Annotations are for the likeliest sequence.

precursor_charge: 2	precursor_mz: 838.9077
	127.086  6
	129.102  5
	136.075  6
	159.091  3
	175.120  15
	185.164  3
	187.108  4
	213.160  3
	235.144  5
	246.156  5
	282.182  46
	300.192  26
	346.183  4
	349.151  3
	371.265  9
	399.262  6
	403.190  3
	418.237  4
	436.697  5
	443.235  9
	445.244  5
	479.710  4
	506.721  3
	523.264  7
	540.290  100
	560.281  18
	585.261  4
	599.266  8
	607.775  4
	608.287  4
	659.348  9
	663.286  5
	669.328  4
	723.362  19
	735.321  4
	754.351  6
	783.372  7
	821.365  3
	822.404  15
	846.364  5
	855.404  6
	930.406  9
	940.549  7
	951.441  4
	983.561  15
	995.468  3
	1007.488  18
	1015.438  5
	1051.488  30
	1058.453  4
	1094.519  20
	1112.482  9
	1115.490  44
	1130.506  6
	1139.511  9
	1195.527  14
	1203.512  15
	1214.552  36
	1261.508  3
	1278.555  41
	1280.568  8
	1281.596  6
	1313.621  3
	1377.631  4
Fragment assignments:
imm. Y 136.075
y1+ 175.120
internal-LV-CO 185.164
b2+ 187.108
internal-LV 213.160
b3-H2O+ 282.182
b3+ 300.192
y3+ 346.183
internal-YGQ 349.151
a4+ 371.265
b4+ 399.262
y4+ 443.235
y5-NH3+ 523.264
y5+ 540.290
y6+ 669.328
y7+ 783.372
y8+ 930.406
y10-CH4SO+ 1051.488
y9+ 1058.453
y10+ 1115.490
y11-CH4SO+ 1214.552
y11-NH3+ 1261.508
y11+ 1278.555
b12-H2O+ 1313.621
y12+ 1377.631
Suggested sequence: VSLVYGQM[Oxidation]NEPPGNR [confident]
Modified residues: oxidation on M8
Elemental formula: C71H113N21O24S
Mass error: +1.2 ppm
Bond coverage: 12 of 14
Protein: ATP synthase subunit beta (atpD, A0ABD0BT61)
Organism: Enterobacter cloacae
Order taken from the database: V1-S2, G13-N14

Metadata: The sample is from Enterobacter cloacae. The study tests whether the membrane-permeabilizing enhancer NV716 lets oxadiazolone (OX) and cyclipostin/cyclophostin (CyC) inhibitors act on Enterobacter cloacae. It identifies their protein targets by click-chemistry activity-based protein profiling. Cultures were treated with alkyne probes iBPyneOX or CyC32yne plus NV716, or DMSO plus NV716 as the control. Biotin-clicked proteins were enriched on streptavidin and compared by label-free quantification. Sample details: strain: ATCC 23355; material: cell lysate; extract: streptavidin enrichment of click-labelled proteins. Enzyme: trypsin. MS instrument: Q Exactive Plus. The software merged each recognised isotope cluster into one peak at charge 1.